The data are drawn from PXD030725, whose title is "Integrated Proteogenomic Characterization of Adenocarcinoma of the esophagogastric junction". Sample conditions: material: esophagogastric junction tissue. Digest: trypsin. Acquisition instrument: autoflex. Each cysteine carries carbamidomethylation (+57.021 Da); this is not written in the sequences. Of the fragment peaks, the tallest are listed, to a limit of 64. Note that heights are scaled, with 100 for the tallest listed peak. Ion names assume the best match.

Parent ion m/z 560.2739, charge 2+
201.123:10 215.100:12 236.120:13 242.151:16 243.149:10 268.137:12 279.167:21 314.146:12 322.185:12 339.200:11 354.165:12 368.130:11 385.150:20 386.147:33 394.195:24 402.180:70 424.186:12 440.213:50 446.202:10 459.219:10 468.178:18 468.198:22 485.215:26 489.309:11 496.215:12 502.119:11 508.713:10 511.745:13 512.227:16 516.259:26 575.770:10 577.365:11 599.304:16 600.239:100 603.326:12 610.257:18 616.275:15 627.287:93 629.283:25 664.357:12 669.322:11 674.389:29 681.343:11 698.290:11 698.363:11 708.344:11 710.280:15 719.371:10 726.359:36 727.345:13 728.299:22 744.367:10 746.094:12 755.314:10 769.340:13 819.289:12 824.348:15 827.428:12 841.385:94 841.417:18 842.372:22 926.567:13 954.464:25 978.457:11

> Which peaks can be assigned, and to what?
m/z 841.39: b7
m/z 627.29: b5
m/z 402.18: b3
m/z 440.21: internal PQVD
m/z 726.36: b6
m/z 386.15: internal QCP
m/z 485.22: internal CPQV
m/z 954.46: b8
m/z 394.20: y3
m/z 279.17: y2
m/z 385.15: b3-NH3
m/z 610.26: b5-NH3
m/z 242.15: b2
m/z 824.35: b7-NH3
m/z 708.34: b6-H2O
m/z 698.36: a6

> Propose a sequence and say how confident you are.
LQCPQVDLF - 0.99

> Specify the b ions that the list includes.
b2, b3, b5, b6, b7 and b8.

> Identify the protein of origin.
Aflatoxin B1 aldehyde reductase member 2 (AKR7A2, O43488), residues 130 to 138.

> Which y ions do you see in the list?
y2 and y3.